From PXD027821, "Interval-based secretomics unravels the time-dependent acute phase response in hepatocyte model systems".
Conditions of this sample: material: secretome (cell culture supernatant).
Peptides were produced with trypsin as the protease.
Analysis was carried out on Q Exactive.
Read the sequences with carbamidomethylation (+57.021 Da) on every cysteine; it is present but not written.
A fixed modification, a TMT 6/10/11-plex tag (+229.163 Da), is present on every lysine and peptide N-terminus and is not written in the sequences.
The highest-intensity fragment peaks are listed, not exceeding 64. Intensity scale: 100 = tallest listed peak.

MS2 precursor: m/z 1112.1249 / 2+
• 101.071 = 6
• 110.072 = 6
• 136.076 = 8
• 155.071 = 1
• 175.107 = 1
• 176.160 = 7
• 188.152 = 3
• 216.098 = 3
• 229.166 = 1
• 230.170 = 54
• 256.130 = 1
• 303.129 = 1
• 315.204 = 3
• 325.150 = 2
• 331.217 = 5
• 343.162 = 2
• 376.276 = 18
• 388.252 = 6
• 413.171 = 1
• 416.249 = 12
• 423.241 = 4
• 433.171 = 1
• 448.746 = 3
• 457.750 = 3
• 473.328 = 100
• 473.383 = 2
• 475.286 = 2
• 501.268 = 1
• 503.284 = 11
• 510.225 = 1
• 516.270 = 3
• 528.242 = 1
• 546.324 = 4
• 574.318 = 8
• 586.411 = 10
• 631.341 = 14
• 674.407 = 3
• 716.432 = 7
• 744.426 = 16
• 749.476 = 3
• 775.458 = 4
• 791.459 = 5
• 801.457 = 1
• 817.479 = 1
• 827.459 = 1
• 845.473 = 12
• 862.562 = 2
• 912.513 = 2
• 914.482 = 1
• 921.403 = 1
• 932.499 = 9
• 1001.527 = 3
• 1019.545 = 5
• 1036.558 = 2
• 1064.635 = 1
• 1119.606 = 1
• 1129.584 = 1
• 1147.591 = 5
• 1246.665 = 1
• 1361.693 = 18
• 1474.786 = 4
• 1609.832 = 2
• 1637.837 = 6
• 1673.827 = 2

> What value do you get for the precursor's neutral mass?
Multiplying (m/z − 1.00728) by 2 gives a neutral mass of 2222.235 Da.

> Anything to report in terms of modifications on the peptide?
The answer is no.

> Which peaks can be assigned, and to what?
473.328: y(2)
230.170: cleaved tag
376.276: y(1)
1361.693: b(11)
744.426: b(5)
631.341: b(4)
845.473: b(6)
416.249: b(1)
503.284: b(2)
586.411: y(3)
932.499: b(7)
136.076: imm(Y)
574.318: b(3)
716.432: a(5)
101.071: imm(Q)
388.252: a(1)
1637.837: b(13)
1147.591: b(9)
1019.545: b(8)
1474.786: b(12)
546.324: a(3)
749.476: y(4)
216.098: int. SQ
1001.527: b(8)-H2O
343.162: int. QVD
862.562: y(5)
475.286: a(2)
303.129: int. SSQ
1119.606: a(9)
1129.584: b(9)-H2O
817.479: a(6)
827.459: b(6)-H2O
1246.665: b(10)

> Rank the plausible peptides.
#1 WSAGLTSSQVDLYIPK - confident

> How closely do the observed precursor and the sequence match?
The expected m/z is 1112.1249, making the error 0.0 ppm.

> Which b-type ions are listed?
b1, b2, b3, b4, b5, b6, b7, b8, b9, b10, b11, b12 and b13.